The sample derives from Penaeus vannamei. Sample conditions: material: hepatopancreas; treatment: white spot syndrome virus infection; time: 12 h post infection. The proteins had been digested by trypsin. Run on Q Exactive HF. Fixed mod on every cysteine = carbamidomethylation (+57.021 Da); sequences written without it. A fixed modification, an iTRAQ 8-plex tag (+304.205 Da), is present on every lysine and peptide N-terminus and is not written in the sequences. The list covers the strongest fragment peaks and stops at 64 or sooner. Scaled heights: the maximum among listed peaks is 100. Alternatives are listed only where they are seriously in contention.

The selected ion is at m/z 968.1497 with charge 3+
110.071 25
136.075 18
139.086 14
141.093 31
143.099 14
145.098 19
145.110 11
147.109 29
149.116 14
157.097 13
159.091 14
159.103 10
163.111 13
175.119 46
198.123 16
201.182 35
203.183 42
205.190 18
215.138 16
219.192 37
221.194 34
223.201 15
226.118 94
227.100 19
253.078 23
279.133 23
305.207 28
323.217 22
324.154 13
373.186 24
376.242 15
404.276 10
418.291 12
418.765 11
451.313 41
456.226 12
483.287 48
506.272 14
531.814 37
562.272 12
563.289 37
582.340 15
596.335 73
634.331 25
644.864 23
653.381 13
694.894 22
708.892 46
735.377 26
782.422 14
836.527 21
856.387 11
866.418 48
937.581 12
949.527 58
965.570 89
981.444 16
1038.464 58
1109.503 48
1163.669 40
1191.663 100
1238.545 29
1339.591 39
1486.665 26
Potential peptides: {"RYVLEPEPQFTEAGDMTAGPYAR": "confident"}
Modifications: only the fixed ones
Molecular formula: C122[13C]7H196N33[15N]O40S
Precursor mass error: -0.0 ppm
Intensity explained: 61%
Measured neutral mass: 2901.427 Da
Specificity: one end was not made by the enzyme
Ions assigned:
136.08 → Imm-Y
175.12 → y(1)
198.12 → internal PQ-CO
226.12 → internal PQ
227.10 → internal EP
324.15 → internal PEP
373.19 → internal PQF
418.77 → b(4)^2+
483.29 → b(5)^2+
506.27 → y(4)
531.81 → b(6)^2+
563.29 → y(5)
596.34 → b(7)^2+
634.33 → y(6)
644.86 → b(8)^2+
708.89 → b(9)^2+
735.38 → y(7)
782.42 → b(10)^2+
836.53 → b(4)
856.39 → y(16)^2+
866.42 → y(8)
937.58 → a(5)
965.57 → b(5)
981.44 → y(9)
1038.46 → y(10)
1109.50 → y(11)
1163.67 → a(7)
1191.66 → b(7)
1238.55 → y(12)
1339.59 → y(13)
1486.67 → y(14)